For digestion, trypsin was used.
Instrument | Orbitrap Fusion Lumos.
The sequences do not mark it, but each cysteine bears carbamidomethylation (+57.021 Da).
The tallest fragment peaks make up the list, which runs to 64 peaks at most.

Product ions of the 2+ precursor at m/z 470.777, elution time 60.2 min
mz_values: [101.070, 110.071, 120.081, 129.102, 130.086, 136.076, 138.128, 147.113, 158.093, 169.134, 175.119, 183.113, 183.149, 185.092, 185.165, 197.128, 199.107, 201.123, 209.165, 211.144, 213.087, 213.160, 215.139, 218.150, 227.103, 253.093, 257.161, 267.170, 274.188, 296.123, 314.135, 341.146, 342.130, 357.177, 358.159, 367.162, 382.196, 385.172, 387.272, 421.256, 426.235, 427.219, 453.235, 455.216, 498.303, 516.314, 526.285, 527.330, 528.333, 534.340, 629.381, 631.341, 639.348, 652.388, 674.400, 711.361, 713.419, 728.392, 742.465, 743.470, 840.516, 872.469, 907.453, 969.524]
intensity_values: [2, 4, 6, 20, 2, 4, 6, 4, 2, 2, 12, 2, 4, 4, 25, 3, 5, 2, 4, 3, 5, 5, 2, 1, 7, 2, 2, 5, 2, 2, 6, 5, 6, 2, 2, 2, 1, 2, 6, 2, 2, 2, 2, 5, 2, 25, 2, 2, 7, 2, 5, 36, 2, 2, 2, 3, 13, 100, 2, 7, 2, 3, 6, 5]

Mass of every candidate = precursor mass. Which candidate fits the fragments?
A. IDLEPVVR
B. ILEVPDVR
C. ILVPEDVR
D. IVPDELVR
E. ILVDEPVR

Answer D: IVPDELVR.

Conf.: near certain
Fragment annotation: [(728.39, "y6"), (631.34, "y5"), (516.31, "y4"), (185.17, "a2"), (175.12, "y1"), (387.27, "y3"), (342.13, "int(PDE)"), (213.16, "b2"), (213.09, "int(PD)"), (455.22, "int(PDEL)"), (185.09, "int(PD-CO)"), (197.13, "int(VP)"), (711.36, "y6-NH3"), (274.19, "y2"), (169.13, "int(VP-CO)"), (358.16, "int(DEL)"), (158.09, "y1-NH3"), (257.16, "y2-NH3"), (498.30, "y4-H2O")]